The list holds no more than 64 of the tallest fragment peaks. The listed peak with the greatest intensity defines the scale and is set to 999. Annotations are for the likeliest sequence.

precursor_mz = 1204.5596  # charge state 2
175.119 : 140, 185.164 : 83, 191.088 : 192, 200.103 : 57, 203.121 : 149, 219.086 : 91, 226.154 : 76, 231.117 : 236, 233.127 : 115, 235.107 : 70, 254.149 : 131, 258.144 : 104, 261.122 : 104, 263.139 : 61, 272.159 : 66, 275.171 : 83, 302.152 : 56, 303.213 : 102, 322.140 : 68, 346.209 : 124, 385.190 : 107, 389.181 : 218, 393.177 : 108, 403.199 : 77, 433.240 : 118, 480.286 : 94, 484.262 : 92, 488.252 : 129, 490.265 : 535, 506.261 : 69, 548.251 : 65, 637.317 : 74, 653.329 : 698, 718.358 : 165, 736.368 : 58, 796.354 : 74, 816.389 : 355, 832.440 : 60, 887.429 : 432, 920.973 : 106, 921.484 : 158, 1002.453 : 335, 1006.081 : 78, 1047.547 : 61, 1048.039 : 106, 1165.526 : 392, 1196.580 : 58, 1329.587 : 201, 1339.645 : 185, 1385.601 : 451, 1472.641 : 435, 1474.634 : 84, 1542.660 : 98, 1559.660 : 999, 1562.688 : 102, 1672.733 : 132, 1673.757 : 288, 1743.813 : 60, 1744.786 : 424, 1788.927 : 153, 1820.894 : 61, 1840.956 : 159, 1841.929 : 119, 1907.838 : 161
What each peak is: 275.17 y2; 346.21 y3; 433.24 y4; 490.27 y5; 653.33 y6; 816.39 y7; 887.43 y8; 1002.45 y9; 1165.53 y10; 1385.60 y12; 1472.64 y13; 1559.66 y14; 1672.73 y15; 1743.81 y16; 231.12 b2; 736.37 b7; 258.14 y2-NH3; 1542.66 y14-NH3; 484.26 b5-H2O; 718.36 b7-H2O; 203.12 a2; 200.10 AQ internal; 235.11 YA internal; 254.15 LGT-H2O internal; 272.16 LGT internal; 302.15 MLG internal; 322.14 GTY internal; 393.18 GTYA internal; 403.20 MLGT internal
Call: VMLGTYALSSGYYDAYYGSAQK
Conf.: confident, 99%
Other possibilities: none found
PTMs: none
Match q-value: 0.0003
Protein: Glutamyl-tRNA(Gln) amidotransferase subunit A (gatA1, A0ABY3YZT0)
Species: Streptomyces rimosus
Neutral mass: 2407.105 Da
Residues the ladder does not order: V1-M2, L3-Y6, G11-Y12, Q21-K22

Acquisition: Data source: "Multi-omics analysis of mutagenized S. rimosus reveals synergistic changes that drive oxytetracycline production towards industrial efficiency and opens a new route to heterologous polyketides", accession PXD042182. Sample species: Streptomyces rimosus subsp. rimosus. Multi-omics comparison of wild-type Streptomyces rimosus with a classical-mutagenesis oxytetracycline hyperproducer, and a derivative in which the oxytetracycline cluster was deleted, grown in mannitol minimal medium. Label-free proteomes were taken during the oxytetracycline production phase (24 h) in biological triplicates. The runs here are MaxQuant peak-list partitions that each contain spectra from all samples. Sample details: material: cells. Protease for the digest: trypsin. Acquisition instrument: Q Exactive HF. Fragments with a clear isotope pattern were recalculated as singly charged ions.